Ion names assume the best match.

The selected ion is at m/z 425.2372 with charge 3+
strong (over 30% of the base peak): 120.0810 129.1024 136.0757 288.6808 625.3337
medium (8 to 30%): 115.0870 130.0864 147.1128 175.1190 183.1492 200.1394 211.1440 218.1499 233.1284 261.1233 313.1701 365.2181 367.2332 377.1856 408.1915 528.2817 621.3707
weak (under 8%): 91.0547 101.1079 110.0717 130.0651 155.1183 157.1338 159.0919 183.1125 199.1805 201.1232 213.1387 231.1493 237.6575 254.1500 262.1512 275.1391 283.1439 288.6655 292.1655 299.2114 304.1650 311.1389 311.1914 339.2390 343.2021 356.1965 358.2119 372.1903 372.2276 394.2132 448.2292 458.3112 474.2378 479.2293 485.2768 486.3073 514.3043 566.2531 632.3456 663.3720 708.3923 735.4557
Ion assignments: 147.1128 is y1; 218.1499 is y2; 365.2181 is y3; 183.1125 is y3++; 528.2817 is y4; 625.3337 is y5; 313.1701 is y5++; 292.1655 is b2; 129.1024 is y1-H2O; 130.0864 is y1-NH3; 200.1394 is y2-H2O; 201.1232 is y2-NH3; 275.1391 is b2-NH3; 372.1903 is b3-NH3; 485.2768 is b4-NH3; 632.3456 is b5-NH3; 183.1492 is int. PL-CO; 211.1440 is int. PL; 233.1284 is int. PY-CO; 261.1233 is int. PY; 283.1439 is int. YF-CO; 311.1389 is int. YF; 339.2390 is int. KPL; 358.2119 is int. PLF; 408.1915 is int. FPY; 479.2293 is int. PYFA; 486.3073 is int. KPLF; 101.1079 is imm K; 120.0810 is imm F; 136.0757 is imm Y
Candidate peptides: {"YKPLFPYFAK": "99%"}
Modified residues: none
Formula: C67H92N12O13
Monoisotopic mass: 1272.6907 Da
Precursor mass error: -0.7 ppm
Matched intensity: 68%
Bonds covered: 6 of 9
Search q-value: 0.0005
Precursor neutral mass: 1272.690 Da
Order not fixed by the main ion series: Y1-K2, P3-F5

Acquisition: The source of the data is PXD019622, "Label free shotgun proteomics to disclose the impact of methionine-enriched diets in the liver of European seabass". Sample species: Dicentrarchus labrax. The sample: material: liver; time: 85 days of feeding. Proteins were digested with trypsin. Run on Q Exactive.